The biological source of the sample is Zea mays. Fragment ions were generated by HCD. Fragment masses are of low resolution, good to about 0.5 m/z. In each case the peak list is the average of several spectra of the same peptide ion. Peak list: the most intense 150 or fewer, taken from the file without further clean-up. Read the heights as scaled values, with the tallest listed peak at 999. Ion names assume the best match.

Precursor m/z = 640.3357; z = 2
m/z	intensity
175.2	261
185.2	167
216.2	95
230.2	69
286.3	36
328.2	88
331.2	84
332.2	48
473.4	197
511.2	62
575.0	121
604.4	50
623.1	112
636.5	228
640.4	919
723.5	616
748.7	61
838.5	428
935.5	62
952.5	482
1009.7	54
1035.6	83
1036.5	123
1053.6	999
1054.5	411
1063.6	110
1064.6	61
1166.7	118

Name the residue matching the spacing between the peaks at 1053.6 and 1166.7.
The gap comes to 113.1. The residue that fits is leucine or isoleucine (L/I), residue mass 113.1.

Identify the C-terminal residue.
R, arginine.

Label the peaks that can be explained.
- y1, 175.2
- y4, 473.4
- y5, 636.5
- y6, 723.5
- y7, 838.5
- y8, 952.5
- y9, 1053.6
- y10, 1166.7
- y9-H2O, 1035.6
- y9-NH3, 1036.5
- y10-H2O++, 575.0
- b3 or y3-NH3, 328.2
- y9 isotope, 1054.5

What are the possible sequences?
LLTNDSYQGIR
Match confidence: 0.99